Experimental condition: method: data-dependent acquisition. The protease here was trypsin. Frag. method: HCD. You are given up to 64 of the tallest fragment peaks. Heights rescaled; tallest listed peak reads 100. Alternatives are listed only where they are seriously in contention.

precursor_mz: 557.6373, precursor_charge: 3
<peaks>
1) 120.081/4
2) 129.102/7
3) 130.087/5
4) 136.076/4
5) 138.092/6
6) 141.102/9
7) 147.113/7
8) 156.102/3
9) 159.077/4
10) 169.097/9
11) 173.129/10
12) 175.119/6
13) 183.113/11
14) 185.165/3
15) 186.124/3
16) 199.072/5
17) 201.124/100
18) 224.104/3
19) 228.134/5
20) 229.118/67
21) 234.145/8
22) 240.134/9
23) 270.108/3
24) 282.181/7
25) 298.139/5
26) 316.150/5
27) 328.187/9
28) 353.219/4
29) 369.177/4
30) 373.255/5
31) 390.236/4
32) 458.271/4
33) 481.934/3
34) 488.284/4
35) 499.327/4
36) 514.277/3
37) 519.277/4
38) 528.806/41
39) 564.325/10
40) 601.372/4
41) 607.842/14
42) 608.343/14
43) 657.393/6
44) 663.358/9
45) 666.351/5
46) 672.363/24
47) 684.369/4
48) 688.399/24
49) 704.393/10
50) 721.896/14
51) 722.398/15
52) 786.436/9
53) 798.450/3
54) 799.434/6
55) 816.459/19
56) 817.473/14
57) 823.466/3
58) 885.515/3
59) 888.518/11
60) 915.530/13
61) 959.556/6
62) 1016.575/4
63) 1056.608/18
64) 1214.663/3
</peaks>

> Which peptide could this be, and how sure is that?
1. DLVESAPAALK[+57.0215]EGVSK, 0.90

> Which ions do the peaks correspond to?
a2 (201.12), b2 (229.12), y10(2+) (528.81), y13(2+) (672.36), y10 (1056.61), y14(2+) isotope (722.40), y12(2+) isotope (608.34), y12(2+) (607.84), y14(2+) (721.90), y7 (817.47), y8 (888.52), y11(2+) (564.33), y6 (704.39), b3 (328.19), internal AP (169.10), internal AP-CO (141.10), internal APA (240.13), y13-H2O(2+) (663.36), y2 (234.15), y1-H2O (129.10), y1 (147.11), y9 (959.56), internal VES-H2O (298.14), internal VES (316.15), y1-NH3 (130.09), y5 (519.28), y4 (390.24), internal SA (159.08), internal PAAL (353.22)

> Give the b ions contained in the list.
b2 and b3.

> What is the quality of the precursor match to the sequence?
Since the calculated m/z is 557.6368, the error works out to +0.8 ppm.

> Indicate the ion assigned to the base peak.
The peak at m/z 201.124 comes from a2, that is, the first 2 residues (DL), charge 1+, minus CO.

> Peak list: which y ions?
y1, y2, y4, y5, y6, y7, y8, y9, y10, y11, y12, y13 and y14.